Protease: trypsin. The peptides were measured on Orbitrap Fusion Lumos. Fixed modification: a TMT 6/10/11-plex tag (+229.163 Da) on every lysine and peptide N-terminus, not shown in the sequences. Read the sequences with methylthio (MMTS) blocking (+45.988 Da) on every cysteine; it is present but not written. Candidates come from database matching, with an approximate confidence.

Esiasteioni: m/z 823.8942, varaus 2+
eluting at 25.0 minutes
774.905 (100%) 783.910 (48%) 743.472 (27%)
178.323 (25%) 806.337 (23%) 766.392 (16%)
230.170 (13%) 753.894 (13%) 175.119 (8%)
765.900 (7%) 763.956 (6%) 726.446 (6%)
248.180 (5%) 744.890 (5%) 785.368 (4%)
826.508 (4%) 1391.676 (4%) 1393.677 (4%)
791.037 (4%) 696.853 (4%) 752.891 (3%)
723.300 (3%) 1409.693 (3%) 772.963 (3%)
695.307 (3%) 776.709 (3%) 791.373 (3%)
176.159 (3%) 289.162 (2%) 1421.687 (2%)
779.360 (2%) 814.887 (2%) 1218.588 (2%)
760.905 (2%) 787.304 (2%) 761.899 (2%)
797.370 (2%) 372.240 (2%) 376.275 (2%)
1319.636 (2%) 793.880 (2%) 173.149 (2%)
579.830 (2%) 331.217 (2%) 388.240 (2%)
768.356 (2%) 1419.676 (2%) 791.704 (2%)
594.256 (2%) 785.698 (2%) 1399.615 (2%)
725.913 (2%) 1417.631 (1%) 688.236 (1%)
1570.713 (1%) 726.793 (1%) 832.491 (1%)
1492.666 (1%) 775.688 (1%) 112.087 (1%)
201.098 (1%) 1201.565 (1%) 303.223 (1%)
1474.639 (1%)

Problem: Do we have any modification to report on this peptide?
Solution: Yes: phosphorylation on T6.

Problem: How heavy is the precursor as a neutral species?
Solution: A neutral mass of 1645.774 Da follows from (m/z − 1.00728) × 2.

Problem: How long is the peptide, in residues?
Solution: Length: 10 residues.

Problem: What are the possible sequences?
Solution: TGCGET[+79.9663]PKNR
Probability correct: 0.99

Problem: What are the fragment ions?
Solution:
112.087: imm R-17
175.119: y1
230.170: tag ion
289.162: y2
303.223: a1
331.217: b1
388.240: b2
594.256: b4
695.307: a5
723.300: b5
726.446: y4-17
743.472: y4
774.905: precursor-98^2+
806.337: b6-98
814.887: precursor-18^2+
826.508: y5-98
1218.588: y9-98

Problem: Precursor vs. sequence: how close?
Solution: Theoretical m/z 823.8934; mass error +0.9 ppm.